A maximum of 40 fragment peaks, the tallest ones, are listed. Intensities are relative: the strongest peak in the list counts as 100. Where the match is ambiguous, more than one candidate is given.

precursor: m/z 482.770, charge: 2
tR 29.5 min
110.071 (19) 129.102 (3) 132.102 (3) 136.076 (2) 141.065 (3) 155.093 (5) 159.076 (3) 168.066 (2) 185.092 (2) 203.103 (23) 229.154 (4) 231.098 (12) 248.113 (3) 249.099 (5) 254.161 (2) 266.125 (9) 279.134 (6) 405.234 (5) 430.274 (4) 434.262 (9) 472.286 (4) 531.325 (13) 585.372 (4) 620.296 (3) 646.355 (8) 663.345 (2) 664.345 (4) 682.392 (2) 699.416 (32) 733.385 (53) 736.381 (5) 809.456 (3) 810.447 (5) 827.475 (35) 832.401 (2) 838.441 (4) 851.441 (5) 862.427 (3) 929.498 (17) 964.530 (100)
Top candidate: HQNLSRPL, probability 0.99
Mods: none
Molecular formula: C41H69N15O12
Calculated mass: 963.5250 Da
Bond coverage: 6 of 7
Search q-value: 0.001
From protein: U2 snRNP-associated SURP motif-containing protein (U2SURP, O15042)
Order not shown by the fragments: S5-R6
Assigned peaks: 132.102 is y1; 229.154 is y2; 472.286 is y4; 585.372 is y5; 699.416 is y6; 827.475 is y7; 266.125 is b2; 736.381 is b6; 682.392 is y6-NH3; 809.456 is y7-H2O; 810.447 is y7-NH3; 405.234 is y7-H2O++; 248.113 is b2-H2O; 249.099 is b2-NH3; 964.530 is p; 110.071 is Imm-H
Likely also present: TESDTAARL, 2+, precursor 482.24. Ions: 231.098 is b2; 430.274 is y4; 531.325 is y5; 646.355 is y6; 733.385 is y7; 862.427 is y8

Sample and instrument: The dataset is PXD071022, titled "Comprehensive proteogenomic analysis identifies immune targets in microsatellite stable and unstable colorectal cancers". Organism of origin: Homo sapiens. Experimental condition: material: primary tumor tissue (colon); clinical group: colorectal adenocarcinoma; extract: HLA class I peptides (W6/32 immunoprecipitation). The peptides went into the measurement without being digested by a protease. Tandem mass spectra were obtained on Orbitrap Ascend.